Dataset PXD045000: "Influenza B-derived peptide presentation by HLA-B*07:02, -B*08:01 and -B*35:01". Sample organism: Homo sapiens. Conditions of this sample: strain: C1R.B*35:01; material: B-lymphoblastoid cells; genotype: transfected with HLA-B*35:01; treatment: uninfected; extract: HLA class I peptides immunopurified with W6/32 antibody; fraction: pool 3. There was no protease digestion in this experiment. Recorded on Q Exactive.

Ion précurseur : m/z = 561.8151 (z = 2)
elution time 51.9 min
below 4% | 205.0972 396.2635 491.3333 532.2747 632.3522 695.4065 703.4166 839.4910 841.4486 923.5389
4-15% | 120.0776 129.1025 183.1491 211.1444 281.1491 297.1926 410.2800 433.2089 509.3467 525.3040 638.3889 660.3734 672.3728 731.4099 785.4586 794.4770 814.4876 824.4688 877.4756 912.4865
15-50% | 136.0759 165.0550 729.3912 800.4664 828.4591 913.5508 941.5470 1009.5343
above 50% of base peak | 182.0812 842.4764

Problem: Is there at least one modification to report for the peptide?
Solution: Modifications to report: none.

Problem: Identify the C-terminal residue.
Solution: Residue: tyrosine (Y).

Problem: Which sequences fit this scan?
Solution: LPAKVEFGVY (near certain)

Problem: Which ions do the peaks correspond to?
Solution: 136.08 imm(Y); 182.08 y1; 183.15 a2; 205.10 internal FG; 211.14 b2; 281.15 y2; 297.19 internal PAK; 396.26 internal PAKV; 410.28 b4; 433.21 internal VEFG; 491.33 b5-H2O; 509.35 b5; 525.30 internal PAKVE; 638.39 b6; 672.37 internal PAKVEF; 785.46 b7; 814.49 a8; 824.47 b8-H2O; 841.45 y7; 842.48 b8; 912.49 y8; 913.55 a9; 923.54 b9-H2O; 941.55 b9; 1009.53 y9

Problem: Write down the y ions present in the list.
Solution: y1, y2, y7, y8 and y9.

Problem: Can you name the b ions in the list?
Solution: b2, b4, b5, b6, b7, b8 and b9.

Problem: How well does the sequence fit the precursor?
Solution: With a calculated m/z of 561.8133, the error comes to +3.2 ppm.